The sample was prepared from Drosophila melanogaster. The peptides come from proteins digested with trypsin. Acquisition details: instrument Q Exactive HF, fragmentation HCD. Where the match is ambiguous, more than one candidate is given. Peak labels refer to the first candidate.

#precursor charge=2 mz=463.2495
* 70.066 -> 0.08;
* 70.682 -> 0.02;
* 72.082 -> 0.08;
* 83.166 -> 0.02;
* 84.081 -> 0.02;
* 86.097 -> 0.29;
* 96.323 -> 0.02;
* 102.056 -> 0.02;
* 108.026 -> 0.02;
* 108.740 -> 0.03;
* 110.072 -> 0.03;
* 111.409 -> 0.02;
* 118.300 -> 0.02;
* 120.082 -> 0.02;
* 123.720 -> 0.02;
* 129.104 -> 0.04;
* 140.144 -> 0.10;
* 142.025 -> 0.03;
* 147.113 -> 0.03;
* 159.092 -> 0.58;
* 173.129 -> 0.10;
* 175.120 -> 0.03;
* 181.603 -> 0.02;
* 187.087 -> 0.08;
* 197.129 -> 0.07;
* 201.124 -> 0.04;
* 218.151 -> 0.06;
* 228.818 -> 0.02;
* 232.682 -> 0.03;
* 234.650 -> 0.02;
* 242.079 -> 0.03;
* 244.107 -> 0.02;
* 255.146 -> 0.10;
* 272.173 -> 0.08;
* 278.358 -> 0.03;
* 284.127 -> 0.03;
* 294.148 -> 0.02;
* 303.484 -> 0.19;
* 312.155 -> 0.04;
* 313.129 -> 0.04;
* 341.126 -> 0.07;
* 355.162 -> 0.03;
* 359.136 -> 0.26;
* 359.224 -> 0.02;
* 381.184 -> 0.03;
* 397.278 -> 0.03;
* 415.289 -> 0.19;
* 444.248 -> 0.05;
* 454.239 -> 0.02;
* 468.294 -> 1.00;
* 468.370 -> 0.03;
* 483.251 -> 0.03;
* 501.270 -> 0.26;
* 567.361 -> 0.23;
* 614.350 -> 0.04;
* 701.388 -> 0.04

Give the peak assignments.
147.113  y1 +K
218.151  y2 +A
444.248  y4 +PE
501.270  y5 +G
614.350  y6 +L
701.388  y7 +S
312.155  b3 +(-17.03)-QIS
129.104  y1-H2O
201.124  y2-NH3
294.148  b3-H2O
197.129  a2
284.127  internal-GPE
355.162  internal-GPEA
70.066  imm P
84.081  imm K-NH3
86.097  imm L/I
102.056  imm E

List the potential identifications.
(-17.03)-QISLGPEAK
Match probability: 90%

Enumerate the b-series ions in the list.
b3.

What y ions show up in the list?
y1, y2, y4, y5, y6 and y7.

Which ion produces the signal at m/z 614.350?
m/z 614.350 is labelled y6, which refers to the last 6 residues (LGPEAK), charge 1+.

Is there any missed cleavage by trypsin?
Zero.